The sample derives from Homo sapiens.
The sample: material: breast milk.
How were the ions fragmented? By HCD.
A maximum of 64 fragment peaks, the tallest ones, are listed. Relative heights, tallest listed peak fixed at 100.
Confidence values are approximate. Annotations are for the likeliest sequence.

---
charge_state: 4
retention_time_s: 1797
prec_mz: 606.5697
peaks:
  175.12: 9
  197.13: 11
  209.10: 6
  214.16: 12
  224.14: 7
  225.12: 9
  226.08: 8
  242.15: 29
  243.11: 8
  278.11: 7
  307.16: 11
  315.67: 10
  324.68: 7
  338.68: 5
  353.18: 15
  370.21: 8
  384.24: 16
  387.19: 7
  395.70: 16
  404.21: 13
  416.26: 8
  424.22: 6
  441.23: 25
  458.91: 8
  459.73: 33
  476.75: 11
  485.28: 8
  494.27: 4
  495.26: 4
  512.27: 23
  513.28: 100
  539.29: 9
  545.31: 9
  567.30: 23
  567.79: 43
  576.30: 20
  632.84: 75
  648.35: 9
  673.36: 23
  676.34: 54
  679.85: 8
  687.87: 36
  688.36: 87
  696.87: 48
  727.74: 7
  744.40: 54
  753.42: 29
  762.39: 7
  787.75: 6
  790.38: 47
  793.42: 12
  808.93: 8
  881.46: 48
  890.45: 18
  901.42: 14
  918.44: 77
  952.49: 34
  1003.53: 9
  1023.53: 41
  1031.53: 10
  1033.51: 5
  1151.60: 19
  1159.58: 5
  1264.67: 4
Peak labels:
mz,ion
513.28,b4
688.36,y12-17(2+)
918.44,b7
632.84,y11(2+)
744.40,y6
676.34,b5
881.46,y7
696.87,y12(2+)
790.38,b6
567.79,y10-17(2+)
1023.53,y9
687.87,y12-18(2+)
952.49,y8
459.73,b7(2+)
753.42,y13(2+)
242.15,int(QL)
441.23,y7(2+)
567.30,y10-18(2+)
512.27,y9(2+)
673.36,y5
576.30,y10(2+)
1151.60,y10
890.45,a7
395.70,b6(2+)
384.24,b3
901.42,b7-17
214.16,int(QL-28)
476.75,y8(2+)
1031.53,b8
545.31,y4
648.35,a5
1003.53,a8
175.12,y1
808.93,y14-17(2+)
416.26,y3
243.11,int(NQ)
485.28,a4
370.21,int(QLQ)
387.19,b6-17(2+)
278.11,int(YN)
762.39,a6
209.10,int(AH)
1159.58,b9
338.68,b5(2+)
1264.67,y11
Rank 1: RLNEYNQLQLQAAHAQEQIR
Probability: 99%
Formula: C103H167N35O33 | Monoisotopic mass: 2422.2466 Da | Precursor mass error: +1.3 ppm | Matched intensity: 88% | Observed mass: 2422.250 Da